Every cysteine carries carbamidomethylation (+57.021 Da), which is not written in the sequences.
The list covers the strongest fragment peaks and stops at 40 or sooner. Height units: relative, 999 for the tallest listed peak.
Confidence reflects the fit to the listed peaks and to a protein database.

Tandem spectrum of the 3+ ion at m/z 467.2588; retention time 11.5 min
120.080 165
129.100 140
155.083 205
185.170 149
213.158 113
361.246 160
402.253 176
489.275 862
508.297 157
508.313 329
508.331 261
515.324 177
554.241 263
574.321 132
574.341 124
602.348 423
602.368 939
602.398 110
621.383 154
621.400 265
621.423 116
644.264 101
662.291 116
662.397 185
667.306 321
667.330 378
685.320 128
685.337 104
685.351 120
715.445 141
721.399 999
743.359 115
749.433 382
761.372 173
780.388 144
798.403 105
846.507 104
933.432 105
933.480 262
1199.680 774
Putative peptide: EAPGHTSVIFTLK, probability 90%
PTMs: none | Elemental formula: C64H102N16O19 | Monoisotopic mass: 1398.7507 Da | Error: +2.8 ppm | Cleavages seen: 4 of 12 | From protein: phenylalanine 4-monooxygenase (A0A0K0EMA2) | Location: 27-39 | Taxon: Strongyloides stercoralis | Observed mass: 1398.755 Da | Residues the ladder does not order: E1-A2, P3-V8, T11-K13
Fragment assignments:
120.08  immonium F
361.25  y3
508.31  y4
621.40  y5
662.29  b7-H2O
761.37  b8-H2O
1199.68  y11

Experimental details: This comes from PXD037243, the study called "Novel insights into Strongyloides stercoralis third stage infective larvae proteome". In terms of species, the sample is from Strongyloides stercoralis. Recorded for this sample: material: infective third-stage larvae (iL3); time: 3 days agar plate culture; extract: RapiGest SF in TEAB lysate, tryptic digest. Digestion was done with trypsin. The instrument was TripleTOF 5600.